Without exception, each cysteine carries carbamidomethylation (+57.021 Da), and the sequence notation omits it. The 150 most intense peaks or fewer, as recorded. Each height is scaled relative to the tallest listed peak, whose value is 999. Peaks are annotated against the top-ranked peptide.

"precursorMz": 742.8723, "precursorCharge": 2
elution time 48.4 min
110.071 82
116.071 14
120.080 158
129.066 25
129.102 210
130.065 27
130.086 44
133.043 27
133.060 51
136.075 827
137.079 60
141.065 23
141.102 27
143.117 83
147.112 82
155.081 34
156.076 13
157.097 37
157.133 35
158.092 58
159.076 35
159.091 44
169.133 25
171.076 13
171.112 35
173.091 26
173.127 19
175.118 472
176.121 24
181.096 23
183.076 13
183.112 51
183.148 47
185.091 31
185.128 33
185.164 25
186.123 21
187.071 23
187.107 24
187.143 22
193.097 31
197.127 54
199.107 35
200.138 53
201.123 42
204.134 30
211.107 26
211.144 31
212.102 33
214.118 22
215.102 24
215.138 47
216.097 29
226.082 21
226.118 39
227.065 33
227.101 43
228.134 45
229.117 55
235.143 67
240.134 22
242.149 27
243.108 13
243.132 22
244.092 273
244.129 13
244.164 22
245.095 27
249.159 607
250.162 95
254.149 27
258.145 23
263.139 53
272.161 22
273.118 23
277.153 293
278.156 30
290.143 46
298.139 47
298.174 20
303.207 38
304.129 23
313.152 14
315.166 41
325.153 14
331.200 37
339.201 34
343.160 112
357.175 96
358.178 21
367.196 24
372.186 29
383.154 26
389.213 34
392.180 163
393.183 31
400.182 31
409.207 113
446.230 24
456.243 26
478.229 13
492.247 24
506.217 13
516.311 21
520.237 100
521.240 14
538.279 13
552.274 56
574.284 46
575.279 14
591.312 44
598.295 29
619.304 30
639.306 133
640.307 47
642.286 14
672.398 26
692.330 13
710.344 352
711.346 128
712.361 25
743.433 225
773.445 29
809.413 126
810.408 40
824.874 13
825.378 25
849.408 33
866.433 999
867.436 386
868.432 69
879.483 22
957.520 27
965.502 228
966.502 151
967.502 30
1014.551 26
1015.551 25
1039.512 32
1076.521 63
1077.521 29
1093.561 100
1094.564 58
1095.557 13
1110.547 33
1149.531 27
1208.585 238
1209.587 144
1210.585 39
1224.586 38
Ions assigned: {"866.433": "y8", "136.075": "Y immonium", "249.159": "a2", "175.118": "y1", "867.436": "y8 isotope", "710.344": "y6", "277.153": "b2", "244.092": "internal DQ", "1208.585": "y11", "965.502": "y9", "129.102": "internal VG-CO", "392.180": "b3", "966.502": "y9 isotope", "1209.587": "y11 isotope", "639.306": "y5", "711.346": "y6 isotope", "809.413": "y7", "343.160": "internal DQV", "1093.561": "y10", "520.237": "b4", "357.175": "internal LDQ", "250.162": "a2 isotope", "143.117": "internal VA-CO", "868.432": "y8 2nd isotope", "235.143": "internal YV-CO", "137.079": "Y immonium isotope", "1094.564": "y10 isotope", "158.092": "y1-NH3", "552.274": "y4", "229.117": "internal LD", "263.139": "internal YV", "200.138": "internal QV-CO", "640.307": "y5 isotope", "290.143": "y2", "228.134": "internal QV", "591.312": "a5", "201.123": "internal LD-CO", "315.166": "internal GVAS", "1210.585": "y11 2nd isotope", "157.097": "internal VG", "159.076": "internal AS", "171.112": "internal VA", "389.213": "y3", "849.408": "y8-NH3", "400.182": "internal DQVG", "393.183": "b3 isotope", "278.156": "b2 isotope", "619.304": "b5", "967.502": "y9 2nd isotope", "372.186": "y3-NH3", "216.097": "internal DQ-CO", "245.095": "internal DQ isotope", "456.243": "internal LDQV", "187.107": "internal VD-CO", "492.247": "a4", "176.121": "y1 isotope", "215.102": "internal VD", "273.118": "y2-NH3", "258.145": "internal VAS", "141.065": "internal AS-H2O", "240.134": "internal VAS-H2O", "358.178": "internal LDQ isotope", "521.240": "b4 isotope", "538.279": "y10-H2O 2+", "692.330": "y6-H2O"}
Match: YLDQVGVASYVDR - 0.99
Modified residues: none | Formula: C66H101N17O22 | Backbone bonds with an ion: 11 of 12 | Neutral mass: 1483.730 Da

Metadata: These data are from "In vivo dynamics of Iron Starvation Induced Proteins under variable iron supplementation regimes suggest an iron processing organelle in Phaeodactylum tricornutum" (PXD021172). This one is from Phaeodactylum tricornutum. Recorded for this sample: material: cells. The enzyme used for digestion was trypsin. MS used: Q Exactive Plus.